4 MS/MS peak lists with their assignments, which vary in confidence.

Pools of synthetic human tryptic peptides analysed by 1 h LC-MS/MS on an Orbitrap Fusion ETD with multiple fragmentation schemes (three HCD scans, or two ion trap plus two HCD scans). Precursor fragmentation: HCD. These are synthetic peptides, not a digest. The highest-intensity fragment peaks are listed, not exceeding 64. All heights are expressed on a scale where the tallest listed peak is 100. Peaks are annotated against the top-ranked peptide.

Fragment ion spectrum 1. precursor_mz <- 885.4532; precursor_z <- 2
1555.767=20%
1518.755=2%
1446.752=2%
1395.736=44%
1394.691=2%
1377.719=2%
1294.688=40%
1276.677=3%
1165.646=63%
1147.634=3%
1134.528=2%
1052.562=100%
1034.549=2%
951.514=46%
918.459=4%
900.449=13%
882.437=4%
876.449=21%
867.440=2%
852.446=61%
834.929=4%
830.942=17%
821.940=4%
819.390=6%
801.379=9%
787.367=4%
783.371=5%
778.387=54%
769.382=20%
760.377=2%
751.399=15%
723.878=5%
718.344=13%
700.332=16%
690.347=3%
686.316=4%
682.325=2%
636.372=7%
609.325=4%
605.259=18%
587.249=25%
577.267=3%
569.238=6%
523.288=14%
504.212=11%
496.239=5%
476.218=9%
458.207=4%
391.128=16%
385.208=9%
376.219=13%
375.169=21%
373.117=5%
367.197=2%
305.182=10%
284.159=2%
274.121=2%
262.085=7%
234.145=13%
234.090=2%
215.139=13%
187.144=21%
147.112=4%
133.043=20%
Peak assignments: 147.112 -> y(1) +K, 234.145 -> y(2) +S, 305.182 -> y(3) +A, 376.219 -> y(4) +A, 523.288 -> y(5) +F, 636.372 -> y(6) +I, 751.399 -> y(7) +D, 852.446 -> y(8) +T, 951.514 -> y(9) +V, 1052.562 -> y(10) +T, 1165.646 -> y(11) +L, 1294.688 -> y(12) +E, 1395.736 -> y(13) +T, 1555.767 -> y(14) +C[Carbamidomethyl], 778.387 -> y(14)^2, 834.929 -> y(15)^2 +L, 215.139 -> b(2) +TL, 375.169 -> b(3) +C[Carbamidomethyl], 476.218 -> b(4) +T, 605.259 -> b(5) +E, 718.344 -> b(6) +L, 819.390 -> b(7) +T, 918.459 -> b(8) +V, 1134.528 -> b(10) +TD, 1394.691 -> b(12) +IF, 1034.549 -> y(10)-18, 1147.634 -> y(11)-18, 1276.677 -> y(12)-18, 1377.719 -> y(13)-18, 769.382 -> y(14)-18^2, 458.207 -> b(4)-18, 587.249 -> b(5)-18, 700.332 -> b(6)-18, 801.379 -> b(7)-18, 900.449 -> b(8)-18, 1518.755 -> b(14)-18, 187.144 -> a(2), 577.267 -> a(5), 690.347 -> a(6), 876.449 -> precursor-18^2, 234.090 -> int(C[Carbamidomethyl]T-28), 262.085 -> int(C[Carbamidomethyl]T), 274.121 -> int(LC[Carbamidomethyl]), 373.117 -> int(C[Carbamidomethyl]TE-18), 391.128 -> int(C[Carbamidomethyl]TE), 504.212 -> int(LC[Carbamidomethyl]TE), 133.043 -> Imm-C(cam)
Best candidate: TLC[Carbamidomethyl]TELTVTDIFAASK [0.99]
Error: +0.1 ppm | Matched intensity: 91%

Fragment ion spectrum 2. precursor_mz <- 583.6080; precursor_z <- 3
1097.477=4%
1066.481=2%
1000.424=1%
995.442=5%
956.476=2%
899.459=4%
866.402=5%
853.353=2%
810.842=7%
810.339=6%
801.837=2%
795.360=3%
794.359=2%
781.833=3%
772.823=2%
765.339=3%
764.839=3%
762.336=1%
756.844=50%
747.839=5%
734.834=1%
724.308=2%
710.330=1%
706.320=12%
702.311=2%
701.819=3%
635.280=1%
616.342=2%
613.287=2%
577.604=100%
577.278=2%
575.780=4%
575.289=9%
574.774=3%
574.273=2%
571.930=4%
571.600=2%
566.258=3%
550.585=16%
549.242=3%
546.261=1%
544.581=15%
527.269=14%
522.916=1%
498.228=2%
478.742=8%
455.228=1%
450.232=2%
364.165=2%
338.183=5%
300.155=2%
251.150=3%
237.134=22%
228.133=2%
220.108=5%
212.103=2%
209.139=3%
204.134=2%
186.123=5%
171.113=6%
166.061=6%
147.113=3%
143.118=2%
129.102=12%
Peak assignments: 147.113 -> y(1) +K, 204.134 -> y(2) +G, 364.165 -> y(3) +C[Carbamidomethyl], 724.308 -> y(6) +C[Carbamidomethyl]TV, 853.353 -> y(7) +E, 1000.424 -> y(8) +F, 1097.477 -> y(9) +P, 549.242 -> y(9)^2, 613.287 -> y(10)^2 +K, 706.320 -> y(12)^2 +GE, 756.844 -> y(13)^2 +T, 550.585 -> y(14)^3 +H, 237.134 -> b(2) +VH, 338.183 -> b(3) +T, 129.102 -> y(1)-18, 186.123 -> y(2)-18, 747.839 -> y(13)-18^2, 635.280 -> b(11)-17^2, 764.839 -> b(13)-17^2, 209.139 -> a(2), 577.604 -> precursor-18^3, 765.339 -> b(13)-17^2 iso1
Best candidate: VHTGEKPFEC[Carbamidomethyl]TVC[Carbamidomethyl]GK [0.99]
Error: -0.0 ppm | Matched intensity: 63%

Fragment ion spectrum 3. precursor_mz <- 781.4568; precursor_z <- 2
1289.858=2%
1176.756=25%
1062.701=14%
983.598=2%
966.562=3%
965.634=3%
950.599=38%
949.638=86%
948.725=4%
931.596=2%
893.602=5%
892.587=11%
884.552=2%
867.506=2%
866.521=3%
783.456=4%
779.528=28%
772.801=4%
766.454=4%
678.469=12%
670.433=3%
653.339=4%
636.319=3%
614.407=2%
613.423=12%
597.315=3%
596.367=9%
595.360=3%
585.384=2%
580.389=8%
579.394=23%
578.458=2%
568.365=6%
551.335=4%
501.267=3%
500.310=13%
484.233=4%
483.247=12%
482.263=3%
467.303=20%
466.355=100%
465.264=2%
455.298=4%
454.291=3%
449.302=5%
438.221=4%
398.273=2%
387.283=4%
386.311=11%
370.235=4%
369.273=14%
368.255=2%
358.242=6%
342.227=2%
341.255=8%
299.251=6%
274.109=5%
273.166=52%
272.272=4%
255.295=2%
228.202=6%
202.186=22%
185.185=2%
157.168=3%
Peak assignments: -
Best candidate: SNAINIGLTVLPPPR [0.60]; or something else [0.40]

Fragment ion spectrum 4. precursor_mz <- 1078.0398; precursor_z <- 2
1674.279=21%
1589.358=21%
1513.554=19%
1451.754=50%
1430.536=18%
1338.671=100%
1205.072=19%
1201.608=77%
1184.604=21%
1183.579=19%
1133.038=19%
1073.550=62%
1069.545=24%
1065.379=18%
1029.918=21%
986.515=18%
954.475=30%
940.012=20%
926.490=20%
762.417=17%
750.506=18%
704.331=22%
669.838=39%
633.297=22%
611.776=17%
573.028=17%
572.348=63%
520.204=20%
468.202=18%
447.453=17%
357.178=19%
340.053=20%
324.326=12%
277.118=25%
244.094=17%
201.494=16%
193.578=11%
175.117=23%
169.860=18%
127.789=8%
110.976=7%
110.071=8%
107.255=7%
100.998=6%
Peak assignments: 175.117 -> y(1) +R, 572.348 -> y(5), 986.515 -> y(9), 1073.550 -> y(10) +S, 1201.608 -> y(11) +Q, 1338.671 -> y(12) +H, 669.838 -> y(12)^2, 1451.754 -> y(13) +L, 277.118 -> b(2) +FE, 520.204 -> b(4) +NE, 633.297 -> b(5) +L, 704.331 -> b(6) +A, 954.475 -> b(8) +LH, 1184.604 -> y(11)-17, 1069.545 -> precursor-17^2, 244.094 -> int(EN), 357.178 -> int(NEL), 110.071 -> Imm-H
Best candidate: FENELALHQSVEADINGLR [0.99]
Error: -2.6 ppm | Matched intensity: 60%